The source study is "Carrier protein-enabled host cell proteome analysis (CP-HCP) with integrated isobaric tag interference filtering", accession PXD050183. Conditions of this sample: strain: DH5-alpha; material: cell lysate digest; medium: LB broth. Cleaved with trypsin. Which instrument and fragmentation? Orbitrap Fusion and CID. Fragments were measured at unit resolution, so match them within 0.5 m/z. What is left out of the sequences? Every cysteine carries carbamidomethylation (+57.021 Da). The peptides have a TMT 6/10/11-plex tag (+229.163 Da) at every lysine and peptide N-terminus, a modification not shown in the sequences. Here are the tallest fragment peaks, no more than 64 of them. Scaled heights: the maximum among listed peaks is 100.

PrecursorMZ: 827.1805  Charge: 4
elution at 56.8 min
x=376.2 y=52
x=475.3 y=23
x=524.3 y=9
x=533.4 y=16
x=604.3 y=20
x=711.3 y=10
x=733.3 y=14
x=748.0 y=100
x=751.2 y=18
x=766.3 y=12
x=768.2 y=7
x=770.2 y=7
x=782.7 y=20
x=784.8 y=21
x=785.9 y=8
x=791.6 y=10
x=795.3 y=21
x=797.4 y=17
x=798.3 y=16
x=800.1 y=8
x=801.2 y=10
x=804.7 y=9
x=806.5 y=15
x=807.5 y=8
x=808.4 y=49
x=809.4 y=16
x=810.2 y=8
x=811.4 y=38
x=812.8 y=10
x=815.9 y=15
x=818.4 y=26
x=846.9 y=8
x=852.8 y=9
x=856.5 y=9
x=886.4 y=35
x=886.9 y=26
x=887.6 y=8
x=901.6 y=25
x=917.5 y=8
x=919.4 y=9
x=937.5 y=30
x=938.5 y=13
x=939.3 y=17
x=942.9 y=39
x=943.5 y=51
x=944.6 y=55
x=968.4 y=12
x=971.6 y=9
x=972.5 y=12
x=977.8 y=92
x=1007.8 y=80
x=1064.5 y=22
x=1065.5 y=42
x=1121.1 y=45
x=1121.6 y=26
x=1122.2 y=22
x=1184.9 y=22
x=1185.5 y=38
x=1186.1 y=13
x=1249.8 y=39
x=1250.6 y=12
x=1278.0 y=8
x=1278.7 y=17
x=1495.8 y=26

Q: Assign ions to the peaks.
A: y1 +K = 376.2 | y2 +V = 475.3 | y3 +E = 604.3 | y5 +GM(+15.99) = 808.4 | y6 +E = 937.5 | y7 +Q = 1065.5 | y7^2 = 533.4 | y11^2 = 768.2 | b7 = 972.5 | b12^2 = 766.3 | b14^2 +QL = 886.4 | b15^2 +L = 942.9 | b16^2 +E = 1007.8 | b17^2 +N = 1064.5 | b18^2 +L = 1121.1 | b19^2 +Q = 1185.5 | b20^2 +E = 1249.8 | b21^2 +G = 1278.0 | y10^2 or b5-H2O = 711.3 | y5 isotope = 809.4 | y6 isotope = 938.5

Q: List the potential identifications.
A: AVIESENSAERDQLLENLQEGM(+15.99)EVK - near certain